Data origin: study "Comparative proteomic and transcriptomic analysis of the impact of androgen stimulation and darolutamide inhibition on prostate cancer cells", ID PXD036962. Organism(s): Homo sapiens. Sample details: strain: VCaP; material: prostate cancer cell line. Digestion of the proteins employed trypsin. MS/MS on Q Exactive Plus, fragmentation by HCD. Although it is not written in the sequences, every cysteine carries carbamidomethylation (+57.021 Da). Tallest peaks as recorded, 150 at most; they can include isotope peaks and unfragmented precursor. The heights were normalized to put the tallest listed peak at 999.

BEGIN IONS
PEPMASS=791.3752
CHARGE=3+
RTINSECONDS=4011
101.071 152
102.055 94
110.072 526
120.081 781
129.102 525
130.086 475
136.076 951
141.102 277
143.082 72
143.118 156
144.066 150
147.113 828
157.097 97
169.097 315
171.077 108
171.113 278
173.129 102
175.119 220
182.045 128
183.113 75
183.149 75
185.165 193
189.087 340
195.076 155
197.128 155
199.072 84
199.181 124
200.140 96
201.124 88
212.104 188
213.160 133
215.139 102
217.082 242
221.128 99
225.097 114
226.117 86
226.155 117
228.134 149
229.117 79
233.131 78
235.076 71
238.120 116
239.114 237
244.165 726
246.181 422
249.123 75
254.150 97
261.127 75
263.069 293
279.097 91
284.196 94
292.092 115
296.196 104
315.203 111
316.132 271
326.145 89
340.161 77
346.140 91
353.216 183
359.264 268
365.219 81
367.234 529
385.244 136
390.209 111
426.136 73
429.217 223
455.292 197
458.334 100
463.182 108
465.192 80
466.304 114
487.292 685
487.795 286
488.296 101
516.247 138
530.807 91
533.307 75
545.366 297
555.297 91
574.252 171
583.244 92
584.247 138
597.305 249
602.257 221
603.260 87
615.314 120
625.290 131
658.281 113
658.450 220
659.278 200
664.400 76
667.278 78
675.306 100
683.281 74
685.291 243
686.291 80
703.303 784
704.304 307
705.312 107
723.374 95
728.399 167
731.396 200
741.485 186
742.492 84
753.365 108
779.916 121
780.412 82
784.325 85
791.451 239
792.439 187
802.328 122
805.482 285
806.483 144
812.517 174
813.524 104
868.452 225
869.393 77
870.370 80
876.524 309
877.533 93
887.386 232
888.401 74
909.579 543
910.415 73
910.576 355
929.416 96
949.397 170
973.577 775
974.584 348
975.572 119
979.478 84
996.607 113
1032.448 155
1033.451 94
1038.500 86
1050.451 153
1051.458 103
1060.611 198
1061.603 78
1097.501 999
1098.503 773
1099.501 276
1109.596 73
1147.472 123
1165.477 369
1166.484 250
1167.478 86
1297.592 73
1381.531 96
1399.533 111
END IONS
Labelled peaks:
m/z 110.072: immonium H
m/z 120.081: immonium F
m/z 129.102: y1-H2O
m/z 130.086: y1-NH3
m/z 136.076: immonium Y
m/z 141.102: internal PA-CO
m/z 147.113: y1
m/z 169.097: internal PA
m/z 173.129: internal LS-CO
m/z 183.113: internal LS-H2O
m/z 185.165: internal VL-CO
m/z 189.087: a2
m/z 199.072: b2-H2O
m/z 201.124: internal LS
m/z 213.160: internal VL
m/z 217.082: b2
m/z 221.128: internal TF-CO
m/z 233.131: internal M[Oxidation]L-CO
m/z 235.076: internal M[Oxidation]S
m/z 239.114: internal TH
m/z 246.181: y2
m/z 249.123: internal TF
m/z 261.127: internal M[Oxidation]L
m/z 263.069: internal DM[Oxidation]
m/z 279.097: internal YD
m/z 316.132: internal PAM[Oxidation]
m/z 340.161: internal THT
m/z 346.140: b3-H2O
m/z 359.264: y3
m/z 426.136: internal YDM[Oxidation]
m/z 429.217: internal PAM[Oxidation]L
m/z 455.292: y9-CH4SO 2+
m/z 458.334: y4
m/z 463.182: internal PSYD
m/z 465.192: b4
m/z 487.292: y9 2+
m/z 487.795: y9 2+ M+1
m/z 488.296: y9 2+ M+2
m/z 516.247: internal PAM[Oxidation]LS
m/z 530.807: y10 2+
m/z 545.366: y5
m/z 583.244: b10 2+
m/z 584.247: b5-H2O
m/z 602.257: b5
m/z 603.260: b5 M+1
m/z 615.314: internal PAM[Oxidation]LSV
m/z 658.450: y6
m/z 675.306: a6
m/z 685.291: b6-H2O
m/z 686.291: b6-H2O M+1
m/z 703.303: b6
m/z 704.304: b6 M+1
m/z 705.312: b6 M+2
m/z 741.485: y7-CH4SO
m/z 742.492: y7-CH4SO M+1
m/z 784.325: b14 2+
m/z 805.482: y7
m/z 806.483: y7 M+1
m/z 876.524: y8
m/z 877.533: y8 M+1
m/z 887.386: b8
m/z 909.579: y9-CH4SO
m/z 910.576: y9-CH4SO M+1
m/z 973.577: y9
m/z 974.584: y9 M+1
m/z 996.607: y10-CH4SO
m/z 1032.448: b9-H2O
m/z 1033.451: b9-H2O M+1
m/z 1050.451: b9
m/z 1051.458: b9 M+1
m/z 1060.611: y10
m/z 1147.472: b10-H2O
m/z 1165.477: b10
m/z 1166.484: b10 M+1
m/z 1167.478: b10 M+2
m/z 1381.531: b12-H2O
m/z 1399.533: b12
Interpretation: DTFTHTPSYDM[Oxidation]SPAM[Oxidation]LSVLVK [0.99]
Modified residues: oxidation on M11 and oxidation on M15
Molecular formula: C104H162N24O35S2
Calculated monoisotopic mass: 2371.1076 Da
Error: -1.6 ppm
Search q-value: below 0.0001
Source protein: Rhophilin-2 (RHPN2, Q8IUC4)
Order not fixed by the main ion series: D1-T2, F3-T4, P7-S8